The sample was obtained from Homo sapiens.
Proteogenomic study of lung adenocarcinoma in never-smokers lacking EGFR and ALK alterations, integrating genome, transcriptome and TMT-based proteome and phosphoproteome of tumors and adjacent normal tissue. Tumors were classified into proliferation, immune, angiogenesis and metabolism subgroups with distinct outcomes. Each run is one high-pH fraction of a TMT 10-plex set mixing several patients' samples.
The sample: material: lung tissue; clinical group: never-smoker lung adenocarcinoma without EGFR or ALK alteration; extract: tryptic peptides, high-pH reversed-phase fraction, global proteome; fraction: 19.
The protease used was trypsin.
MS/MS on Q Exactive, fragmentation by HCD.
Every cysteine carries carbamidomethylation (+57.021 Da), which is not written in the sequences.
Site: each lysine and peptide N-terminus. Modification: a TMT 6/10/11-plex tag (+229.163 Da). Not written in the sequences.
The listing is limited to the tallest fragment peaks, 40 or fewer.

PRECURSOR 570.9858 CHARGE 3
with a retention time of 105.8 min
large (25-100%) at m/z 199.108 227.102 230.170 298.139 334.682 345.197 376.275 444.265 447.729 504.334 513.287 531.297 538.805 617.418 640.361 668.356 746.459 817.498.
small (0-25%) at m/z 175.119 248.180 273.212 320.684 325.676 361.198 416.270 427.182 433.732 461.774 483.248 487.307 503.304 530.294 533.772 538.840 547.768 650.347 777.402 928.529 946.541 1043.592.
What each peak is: internal PE-CO (199.108), internal PE (227.102), whole tag (230.170), internal PEA (298.139), b4-H2O++ (325.676), b4++ (334.682), b1 (345.197), y1 (376.275), a2 (416.270), internal PEAE (427.182), b2 (444.265), b6++ (447.729), b7++ (483.248), y2-NH3 (487.307), a3 (503.304), y2 (504.334), b3-H2O (513.287), b3 (531.297), b8++ (547.768), y3 (617.418), a4 (640.361), b4-H2O (650.347), b4 (668.356), y4 (746.459), y5 (817.498), y6-H2O (928.529), y6 (946.541), y7 (1043.592)
Peptide: DVSHPEAELQK
Posterior probability: 99%
Mods: only the fixed ones | Chemical formula: C69[13C]8H125N17[15N]2O24 | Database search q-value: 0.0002 | Observed mass: 1709.936 Da | Order not fixed by the main ion series: none